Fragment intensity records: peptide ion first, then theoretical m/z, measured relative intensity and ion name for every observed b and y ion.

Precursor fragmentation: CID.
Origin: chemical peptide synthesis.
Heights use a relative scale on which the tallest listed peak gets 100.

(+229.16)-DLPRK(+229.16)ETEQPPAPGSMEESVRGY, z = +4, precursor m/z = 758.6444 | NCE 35
345.197 | 5 b1
395.204 | 3 y3
399.917 | 2 b6+++
458.281 | 1 b2
476.613 | 9 b8+++
494.272 | 2 y4
519.300 | 19 b9+++
551.651 | 39 b10+++
581.304 | 11 y5
584.002 | 27 b11+++
599.371 | 4 b6++
606.272 | 50 y11++
607.681 | 53 b12+++
640.031 | 5 b13+++
641.790 | 1 y12++
649.895 | 1 b7++
659.039 | 15 b14+++
688.049 | 8 b15+++
690.317 | 1 y13++
710.347 | 16 y6
711.435 | 7 b4
714.417 | 10 b8++
731.729 | 11 b16+++
738.843 | 26 y14++
774.744 | 14 b17+++
778.446 | 41 b9++
817.758 | 15 b18+++
826.972 | 5 b10++
839.389 | 19 y7
846.769 | 7 b19+++
875.499 | 5 b11++
879.791 | 2 b20+++
896.460 | 21 y22+++
911.017 | 100 b12++
931.825 | 3 b21+++
950.832 | 2 b22+++
959.544 | 10 b13++
970.430 | 8 y8
988.054 | 5 b14++
1031.570 | 5 b15++
1057.462 | 7 y9
1097.091 | 3 b16++
1114.483 | 9 y10
1161.612 | 1 b17++
1211.536 | 23 y11
1282.573 | 2 y12
1379.626 | 3 y13
1476.679 | 1 y14

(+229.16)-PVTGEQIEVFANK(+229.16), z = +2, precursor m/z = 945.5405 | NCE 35
327.223 | 1 b1
376.276 | 33 y1
426.291 | 45 b2
490.319 | 39 y2
527.339 | 32 b3
561.356 | 49 y3
584.361 | 17 b4
708.424 | 98 y4
713.403 | 65 b5
782.433 | 3 y12++
807.493 | 66 y5
841.462 | 93 b6
936.535 | 88 y6
954.546 | 32 b7
1049.619 | 40 y7
1083.588 | 100 b8
1177.678 | 37 y8
1182.657 | 83 b9
1306.720 | 14 y9
1329.725 | 43 b10
1363.742 | 55 y10
1400.762 | 27 b11
1464.790 | 59 y11
1514.805 | 21 b12
1563.858 | 6 y12

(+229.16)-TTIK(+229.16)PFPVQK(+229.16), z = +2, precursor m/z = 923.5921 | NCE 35
331.218 | 3 b1
376.276 | 22 y1
432.266 | 4 b2
472.792 | 2 y6++
504.334 | 10 y2
545.350 | 4 b3
573.868 | 1 b6++
603.403 | 3 y3
651.421 | 10 y7++
671.929 | 5 b8++
700.456 | 25 y4
707.963 | 6 y8++
735.958 | 9 b9++
758.487 | 5 y9++
847.524 | 10 y5
902.608 | 100 b4
944.577 | 49 y6
999.660 | 3 b5
1146.729 | 13 b6
1301.835 | 11 y7
1342.850 | 6 b8
1414.919 | 3 y8
1470.908 | 12 b9
1515.966 | 4 y9

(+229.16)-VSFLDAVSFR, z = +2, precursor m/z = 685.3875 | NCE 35
322.187 | 1 y2
329.239 | 10 b1
409.219 | 3 y3
416.271 | 5 b2
508.288 | 2 y4
563.339 | 9 b3
579.325 | 100 y5
694.352 | 4 y6
791.450 | 90 b5
807.436 | 6 y7
862.487 | 16 b6
954.504 | 7 y8
961.556 | 15 b7
1041.536 | 33 y9
1048.588 | 6 b8
1195.656 | 2 b9

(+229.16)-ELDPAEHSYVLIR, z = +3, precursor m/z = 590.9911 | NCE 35
175.119 | 5 y1
288.203 | 5 y2
332.213 | 1 y5++
359.213 | 38 b1
401.287 | 16 y3
444.259 | 61 y7++
472.297 | 54 b2
500.355 | 35 y4
508.780 | 17 y8++
511.261 | 25 b7++
544.298 | 24 y9++
554.777 | 29 b8++
587.324 | 32 b3
636.309 | 4 b9++
650.338 | 1 y11++
663.419 | 46 y5
684.377 | 3 b4
685.843 | 12 b10++
706.880 | 4 y12++
742.385 | 13 b11++
750.451 | 100 y6
755.414 | 15 b5
798.927 | 7 b12++
884.456 | 33 b6
887.510 | 39 y7
1016.552 | 14 y8
1087.589 | 3 y9

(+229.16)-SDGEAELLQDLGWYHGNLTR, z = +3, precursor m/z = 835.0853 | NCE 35
276.167 | 1 y2
317.202 | 4 b1
349.191 | 12 y6++
389.251 | 6 y3
430.722 | 10 y7++
432.229 | 12 b2
489.251 | 27 b3
503.294 | 10 y4
523.762 | 28 y8++
552.273 | 18 y9++
560.315 | 64 y5
608.815 | 3 y10++
618.293 | 25 b4
666.328 | 6 y11++
689.330 | 30 b5
697.374 | 79 y6
786.900 | 27 y13++
818.373 | 100 b6
843.442 | 6 y14++
860.437 | 64 y7
907.963 | 7 y15++
931.457 | 85 b7
943.481 | 13 y16++
972.470 | 42 b15++
1000.981 | 13 b16++
1008.003 | 9 y17++
1044.541 | 51 b8
1046.517 | 39 y8
1058.003 | 12 b17++
1094.027 | 6 y19++
1103.538 | 67 y9
1114.545 | 16 b18++
1165.068 | 28 b19++
1172.600 | 28 b9
1216.622 | 15 y10
1287.627 | 34 b10
1331.649 | 18 y11
1400.711 | 12 b11
1457.732 | 18 b12
1459.708 | 16 y12
1572.792 | 3 y13
1643.811 | 3 b13
1806.875 | 6 b14

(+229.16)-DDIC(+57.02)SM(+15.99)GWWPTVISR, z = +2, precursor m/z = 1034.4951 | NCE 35
460.224 | 75 b2
672.404 | 100 y6
858.483 | 50 y7
1101.584 | 25 y9
1210.507 | 25 b8
1396.586 | 50 b9

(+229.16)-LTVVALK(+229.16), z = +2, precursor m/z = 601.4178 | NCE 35
343.254 | 43 b1
376.276 | 46 y1
444.302 | 46 b2
489.360 | 43 y2
543.370 | 59 b3
560.397 | 79 y3
642.439 | 62 b4
659.465 | 90 y4
713.476 | 52 b5
758.534 | 43 y5
826.560 | 29 b6
859.581 | 100 y6

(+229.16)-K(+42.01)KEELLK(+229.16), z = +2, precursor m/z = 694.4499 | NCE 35
376.276 | 100 y1
393.732 | 3 b4++
400.276 | 4 b1
489.360 | 72 y2
506.816 | 4 b6++
528.371 | 4 b2
602.444 | 31 y3
657.413 | 24 b3
731.486 | 28 y4
786.456 | 21 b4
860.529 | 7 y5
899.540 | 68 b5
988.624 | 4 y6
1012.624 | 61 b6

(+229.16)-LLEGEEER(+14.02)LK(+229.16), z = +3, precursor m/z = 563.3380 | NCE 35
330.242 | 26 y3++
343.254 | 8 b1
376.276 | 22 y1
394.763 | 100 y4++
456.338 | 10 b2
459.285 | 22 y5++
489.360 | 26 y2
523.806 | 1 y6++
552.317 | 22 y7++
585.381 | 19 b3
600.327 | 10 b8++
616.838 | 10 y8++
642.402 | 11 b4
656.869 | 4 b9++
659.477 | 1 y3
673.380 | 29 y9++
771.445 | 24 b5
900.488 | 39 b6
1029.530 | 11 b7

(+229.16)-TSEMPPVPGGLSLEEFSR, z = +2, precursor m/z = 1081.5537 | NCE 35
331.218 | 3 b1
409.219 | 3 y3
418.250 | 6 b2
519.267 | 13 y9++
538.262 | 6 y4
547.292 | 55 b3
596.304 | 1 y11++
667.305 | 3 y5
678.333 | 57 b4
742.891 | 13 y14++
775.386 | 9 b5
780.389 | 2 y6
867.421 | 6 y7
872.439 | 3 b6
916.448 | 2 y17++
971.507 | 39 b7
980.505 | 3 y8
1037.526 | 7 y9
1094.548 | 3 y10
1125.581 | 2 b9
1182.603 | 2 b10
1191.600 | 80 y11
1290.669 | 4 y12
1295.687 | 3 b11
1382.719 | 2 b12
1387.722 | 17 y13
1484.774 | 100 y14
1495.803 | 3 b13
1615.815 | 14 y15
1624.845 | 3 b14
1744.857 | 2 y16
1753.888 | 2 b15
1831.890 | 4 y17
1987.988 | 2 b17

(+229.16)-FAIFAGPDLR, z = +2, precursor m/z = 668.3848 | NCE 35
288.203 | 81 y2
377.239 | 17 b1
448.276 | 28 b2
500.283 | 3 y4
557.304 | 14 y5
561.360 | 38 b3
628.341 | 15 y6
708.428 | 26 b4
775.410 | 30 y7
779.465 | 31 b5
836.487 | 22 b6
888.494 | 18 y8
959.531 | 27 y9
1048.567 | 100 b8
1161.651 | 8 b9